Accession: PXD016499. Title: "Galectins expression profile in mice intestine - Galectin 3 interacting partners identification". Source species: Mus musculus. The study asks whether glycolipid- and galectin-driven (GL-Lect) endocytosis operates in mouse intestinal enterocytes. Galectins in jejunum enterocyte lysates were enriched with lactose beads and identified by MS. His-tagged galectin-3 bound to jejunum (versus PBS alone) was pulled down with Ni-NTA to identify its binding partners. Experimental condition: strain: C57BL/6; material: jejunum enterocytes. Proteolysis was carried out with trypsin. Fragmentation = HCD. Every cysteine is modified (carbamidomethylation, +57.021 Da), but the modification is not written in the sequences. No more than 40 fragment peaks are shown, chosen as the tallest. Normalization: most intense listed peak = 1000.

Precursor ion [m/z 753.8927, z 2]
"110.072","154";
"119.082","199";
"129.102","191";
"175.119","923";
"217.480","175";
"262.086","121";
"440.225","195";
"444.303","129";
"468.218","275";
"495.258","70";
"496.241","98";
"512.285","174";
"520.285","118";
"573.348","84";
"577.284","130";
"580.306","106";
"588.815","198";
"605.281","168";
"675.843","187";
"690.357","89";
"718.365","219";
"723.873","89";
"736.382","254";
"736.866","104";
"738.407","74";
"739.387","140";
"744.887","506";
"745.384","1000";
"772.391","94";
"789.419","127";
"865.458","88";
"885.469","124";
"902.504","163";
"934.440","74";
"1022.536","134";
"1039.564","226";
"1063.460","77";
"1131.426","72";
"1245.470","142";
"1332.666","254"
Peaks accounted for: 175.12 y1 +R, 444.30 y3 +LR, 573.35 y4 +E, 789.42 y6 +SE, 902.50 y7 +L, 1039.56 y8 +H, 520.29 y8++, 588.82 y9++ +H, 468.22 b5, 605.28 b6 +H, 718.37 b7 +L, 934.44 b9 +SE, 1332.67 b12 +ELR, 772.39 y6-NH3, 885.47 y7-NH3, 1022.54 y8-NH3, 580.31 y9-NH3++, 440.23 a5, 577.28 a6, 744.89 p-H2O++, 745.38 p-NH3++, 110.07 H immonium
Ranked matches:
#1 GSSVHHLSEELRR | secure, 99%
Formula: C62H103N23O21 | Matched intensity: 70% | Bonds covered: 7 of 12 | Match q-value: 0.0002 | Observed mass: 1505.771 Da | Order not fixed by the main ion series: G1-V4, S8-E9, L11-R12